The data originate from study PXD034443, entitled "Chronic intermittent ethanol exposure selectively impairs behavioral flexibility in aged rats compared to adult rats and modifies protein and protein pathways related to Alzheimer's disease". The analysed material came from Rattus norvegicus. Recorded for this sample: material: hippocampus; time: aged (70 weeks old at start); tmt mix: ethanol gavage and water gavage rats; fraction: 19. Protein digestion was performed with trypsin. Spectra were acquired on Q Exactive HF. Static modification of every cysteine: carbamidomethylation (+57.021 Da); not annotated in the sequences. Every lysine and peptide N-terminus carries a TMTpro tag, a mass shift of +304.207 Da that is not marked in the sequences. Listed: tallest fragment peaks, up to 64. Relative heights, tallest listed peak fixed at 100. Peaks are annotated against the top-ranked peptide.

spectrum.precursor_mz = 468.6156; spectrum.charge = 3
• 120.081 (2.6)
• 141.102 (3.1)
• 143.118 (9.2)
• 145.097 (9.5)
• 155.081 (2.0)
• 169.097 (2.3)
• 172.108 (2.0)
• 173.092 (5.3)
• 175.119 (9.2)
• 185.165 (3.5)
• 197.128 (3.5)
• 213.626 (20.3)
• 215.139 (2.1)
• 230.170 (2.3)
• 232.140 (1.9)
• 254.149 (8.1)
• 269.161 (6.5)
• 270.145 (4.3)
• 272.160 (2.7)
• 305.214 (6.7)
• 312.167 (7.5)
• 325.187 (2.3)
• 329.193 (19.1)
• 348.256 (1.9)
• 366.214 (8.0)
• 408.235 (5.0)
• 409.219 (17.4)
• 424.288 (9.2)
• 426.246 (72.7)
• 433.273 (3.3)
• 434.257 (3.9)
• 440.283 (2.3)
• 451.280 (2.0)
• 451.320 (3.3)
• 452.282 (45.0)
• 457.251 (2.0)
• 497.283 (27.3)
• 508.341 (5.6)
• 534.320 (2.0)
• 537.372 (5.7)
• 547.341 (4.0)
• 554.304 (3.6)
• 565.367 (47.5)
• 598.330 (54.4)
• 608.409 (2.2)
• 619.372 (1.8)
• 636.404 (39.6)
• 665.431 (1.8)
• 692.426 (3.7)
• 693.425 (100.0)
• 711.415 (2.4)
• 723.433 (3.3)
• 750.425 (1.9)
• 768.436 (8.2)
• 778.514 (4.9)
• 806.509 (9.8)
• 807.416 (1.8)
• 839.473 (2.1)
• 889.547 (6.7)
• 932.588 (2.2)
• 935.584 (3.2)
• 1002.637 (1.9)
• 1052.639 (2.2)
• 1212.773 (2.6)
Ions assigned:
120.081 → F immonium
141.102 → internal-AP-CO
145.097 → internal-TA-CO
155.081 → internal-PG
169.097 → internal-AP
173.092 → internal-TA
175.119 → y1
197.128 → internal-IT-H2O
213.626 → y4^2+
215.139 → internal-IT
232.140 → y2
254.149 → internal-GIT-H2O
270.145 → internal-TAP
272.160 → internal-GIT
305.214 → intact tag
312.167 → y3-NH3
329.193 → y3
408.235 → y4-H2O
409.219 → y4-NH3
424.288 → a1
426.246 → y4
452.282 → b1
497.283 → y5
537.372 → a2
565.367 → b2
598.330 → y6
608.409 → a3
636.404 → b3
665.431 → a4
693.425 → b4
711.415 → y7
750.425 → y8-H2O
768.436 → y8
778.514 → a5
806.509 → b5
839.473 → y9
889.547 → b6-H2O
Interpretation: FIAGITAPPGR, 0.99
Calculated monoisotopic mass: 1402.8257 Da | Intensity explained: 86% | Bond coverage: 10 of 10 | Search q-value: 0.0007 | Protein: Succinate--CoA ligase [ADP/GDP-forming] subunit alpha, mitochondrial (Suclg1, P13086) | Organism: Rattus norvegicus | Precursor neutral mass: 1402.825 Da | Order not shown by the fragments: none